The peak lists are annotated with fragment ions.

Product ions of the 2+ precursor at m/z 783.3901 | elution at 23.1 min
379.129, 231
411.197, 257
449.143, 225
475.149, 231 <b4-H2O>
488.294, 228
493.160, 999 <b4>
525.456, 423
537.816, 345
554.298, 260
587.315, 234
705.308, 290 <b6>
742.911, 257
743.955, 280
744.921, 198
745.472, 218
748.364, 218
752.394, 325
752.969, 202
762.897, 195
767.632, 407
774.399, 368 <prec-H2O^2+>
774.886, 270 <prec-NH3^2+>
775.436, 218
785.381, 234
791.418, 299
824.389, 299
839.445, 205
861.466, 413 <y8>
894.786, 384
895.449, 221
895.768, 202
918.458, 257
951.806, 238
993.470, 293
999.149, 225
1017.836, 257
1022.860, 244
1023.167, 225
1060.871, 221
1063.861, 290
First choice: [Acetyl]-SM[Oxidation]TDVLSAEDIKKA
ID confidence: tentative, 60%
Could also be: something unlisted (tentative, 40%)
Neutral mass: 1564.766 Da

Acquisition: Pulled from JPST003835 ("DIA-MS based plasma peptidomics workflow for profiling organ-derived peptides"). The sample was taken from Mus musculus. Sample details: material: muscle; extract: endogenous peptide extract. Which protease was used? None; the peptides were measured undigested. Note that the instrument was timsTOF HT.